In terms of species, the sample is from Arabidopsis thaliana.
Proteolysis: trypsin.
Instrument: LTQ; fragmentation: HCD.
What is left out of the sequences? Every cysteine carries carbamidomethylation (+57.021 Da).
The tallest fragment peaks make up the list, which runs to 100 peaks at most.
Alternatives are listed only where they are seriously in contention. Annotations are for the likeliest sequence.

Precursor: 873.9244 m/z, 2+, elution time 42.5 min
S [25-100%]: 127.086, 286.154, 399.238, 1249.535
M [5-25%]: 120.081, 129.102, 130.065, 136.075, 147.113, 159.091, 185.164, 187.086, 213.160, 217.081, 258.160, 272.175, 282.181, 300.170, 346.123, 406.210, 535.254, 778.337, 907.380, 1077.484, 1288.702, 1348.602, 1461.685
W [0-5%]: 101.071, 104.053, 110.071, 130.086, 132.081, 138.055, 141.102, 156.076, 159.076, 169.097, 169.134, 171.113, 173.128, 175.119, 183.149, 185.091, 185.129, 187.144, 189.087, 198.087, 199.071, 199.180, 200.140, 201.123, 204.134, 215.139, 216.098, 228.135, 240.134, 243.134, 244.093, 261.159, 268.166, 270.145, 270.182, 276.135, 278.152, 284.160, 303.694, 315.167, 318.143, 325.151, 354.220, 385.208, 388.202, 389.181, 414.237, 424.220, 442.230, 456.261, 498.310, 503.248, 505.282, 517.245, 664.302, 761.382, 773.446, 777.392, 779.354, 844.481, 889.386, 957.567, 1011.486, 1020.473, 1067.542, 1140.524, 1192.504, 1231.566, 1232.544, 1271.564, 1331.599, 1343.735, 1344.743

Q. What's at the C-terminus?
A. K (lysine).

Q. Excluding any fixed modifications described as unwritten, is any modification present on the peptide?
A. No modification to report.

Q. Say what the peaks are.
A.
imm Q	101.071
imm M	104.053
y1-18	129.102
y1-17	130.086
y1	147.113
imm W	159.091
int GI	171.113
int LV-28	185.164
int LV	213.160
int IE-28	215.139
int EN-28	216.098
int IE	243.134
int EN	244.093
a2	258.160
int LVG	270.182
int WL-28	272.175
y2	278.152
b2	286.154
int WL	300.170
int LVGD	385.208
y3-18	388.202
y3-17	389.181
b3	399.238
y3	406.210
int WLVG	456.261
b4	498.310
y4-18	517.245
y4	535.254
y5	664.302
y6	778.337
y7	907.380
y8	1020.473
y9	1077.484
y10	1192.504
y11	1249.535
y12	1348.602
y13	1461.685

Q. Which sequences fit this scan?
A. VWLVGDGIENEEQMK (99%)

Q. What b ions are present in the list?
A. b2, b3 and b4.

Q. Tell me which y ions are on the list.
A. y1, y2, y3, y4, y5, y6, y7, y8, y9, y10, y11, y12 and y13.